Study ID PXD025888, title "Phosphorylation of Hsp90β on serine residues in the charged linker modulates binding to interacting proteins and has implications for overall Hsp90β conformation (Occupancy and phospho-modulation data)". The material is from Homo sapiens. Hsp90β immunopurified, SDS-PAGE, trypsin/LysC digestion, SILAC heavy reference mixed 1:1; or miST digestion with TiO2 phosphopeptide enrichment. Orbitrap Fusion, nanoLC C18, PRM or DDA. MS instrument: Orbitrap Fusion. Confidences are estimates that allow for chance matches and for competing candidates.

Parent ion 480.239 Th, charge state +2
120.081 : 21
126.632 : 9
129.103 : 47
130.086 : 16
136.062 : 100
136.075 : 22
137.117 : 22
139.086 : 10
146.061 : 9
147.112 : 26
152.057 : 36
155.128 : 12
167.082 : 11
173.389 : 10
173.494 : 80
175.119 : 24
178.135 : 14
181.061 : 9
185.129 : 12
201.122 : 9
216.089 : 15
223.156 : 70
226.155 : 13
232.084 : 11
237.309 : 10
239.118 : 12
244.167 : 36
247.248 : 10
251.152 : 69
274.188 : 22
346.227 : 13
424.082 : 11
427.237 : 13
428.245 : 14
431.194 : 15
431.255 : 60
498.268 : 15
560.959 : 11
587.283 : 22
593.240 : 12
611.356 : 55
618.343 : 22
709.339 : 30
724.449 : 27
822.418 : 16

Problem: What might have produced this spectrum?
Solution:
* HLLANS[+79.9663]PK, probability 0.99

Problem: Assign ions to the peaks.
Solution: y1-H2O at 129.103; y1-NH3 at 130.086; y1 at 147.112; LA internal at 185.129; a2 at 223.156; y2-H2O at 226.155; y2 at 244.167; b2 at 251.152; b3-H2O at 346.227; y4-H3PO4 at 427.237; parent-H3PO4²⁺ at 431.255; y5-H3PO4 at 498.268; y6-H3PO4 at 611.356; b6-H3PO4 at 618.343; y6 at 709.339; y7 at 822.418

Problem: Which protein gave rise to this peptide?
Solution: Ribonuclease 3 (DROSHA, Q9NRR4), residues 802 to 809.

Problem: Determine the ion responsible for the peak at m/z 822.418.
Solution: Peak at m/z 822.418, assigned y7: the last 7 residues (LLANSPK), charge 1+.

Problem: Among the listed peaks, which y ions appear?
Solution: y1, y2, y6 and y7.